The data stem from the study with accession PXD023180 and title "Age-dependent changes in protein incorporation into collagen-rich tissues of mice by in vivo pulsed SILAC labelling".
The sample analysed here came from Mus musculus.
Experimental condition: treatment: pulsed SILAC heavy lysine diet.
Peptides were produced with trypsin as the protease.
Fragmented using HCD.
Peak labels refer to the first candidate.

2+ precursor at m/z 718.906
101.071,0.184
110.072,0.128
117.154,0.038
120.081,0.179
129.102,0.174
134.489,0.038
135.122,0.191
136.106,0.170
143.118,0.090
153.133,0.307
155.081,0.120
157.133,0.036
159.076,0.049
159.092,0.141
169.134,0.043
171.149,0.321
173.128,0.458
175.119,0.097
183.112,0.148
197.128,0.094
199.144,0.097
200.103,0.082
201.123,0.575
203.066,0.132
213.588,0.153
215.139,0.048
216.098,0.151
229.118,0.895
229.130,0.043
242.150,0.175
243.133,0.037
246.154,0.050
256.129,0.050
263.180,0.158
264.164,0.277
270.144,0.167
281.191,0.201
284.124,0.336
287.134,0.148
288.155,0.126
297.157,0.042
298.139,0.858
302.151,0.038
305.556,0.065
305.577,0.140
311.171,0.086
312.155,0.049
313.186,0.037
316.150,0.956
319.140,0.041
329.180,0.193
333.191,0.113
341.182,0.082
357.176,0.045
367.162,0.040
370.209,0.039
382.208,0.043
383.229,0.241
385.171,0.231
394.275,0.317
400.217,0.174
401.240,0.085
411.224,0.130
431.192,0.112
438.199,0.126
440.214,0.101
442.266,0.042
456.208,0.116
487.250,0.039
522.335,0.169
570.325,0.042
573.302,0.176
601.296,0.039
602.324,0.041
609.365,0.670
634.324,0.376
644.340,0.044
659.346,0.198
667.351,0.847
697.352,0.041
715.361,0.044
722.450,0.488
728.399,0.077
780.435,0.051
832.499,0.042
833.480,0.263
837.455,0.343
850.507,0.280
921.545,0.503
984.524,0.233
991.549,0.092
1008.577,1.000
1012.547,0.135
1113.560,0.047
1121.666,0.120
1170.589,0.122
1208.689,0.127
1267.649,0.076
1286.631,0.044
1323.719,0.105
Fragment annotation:
153.133: y1
281.191: y2
394.275: y3
522.335: y4
609.365: y5
722.450: y6
850.507: y7
921.545: y8
1008.577: y9
1121.666: y10
1208.689: y11
1323.719: y12
229.118: b2
316.150: b3
715.361: b7
135.122: y1-H2O
136.106: y1-NH3
263.180: y2-H2O
264.164: y2-NH3
832.499: y7-H2O
833.480: y7-NH3
991.549: y9-NH3
298.139: b3-H2O
411.224: b4-H2O
697.352: b7-H2O
1267.649: b12-NH3
201.123: a2
288.155: a3
159.076: internal-SA
200.103: internal-AQ
203.066: internal-DS
216.098: internal-SQ
242.150: internal-QL
287.134: internal-SAQ
311.171: internal-QLS-H2O
313.186: internal-AQL
329.180: internal-QLS
370.209: internal-QLQ
400.217: internal-LSAQ
442.266: internal-LSQL
101.071: Q immonium
Assignment: IDSLSAQLSQLQK(+6) - 99%
PTMs: a heavy SILAC label on K13; Molecular formula: C55[13C]6H107N17O22; Theoretical neutral mass: 1435.7978 Da; Intensity explained: 58%; Bond coverage: 12 of 12; Species: Mus musculus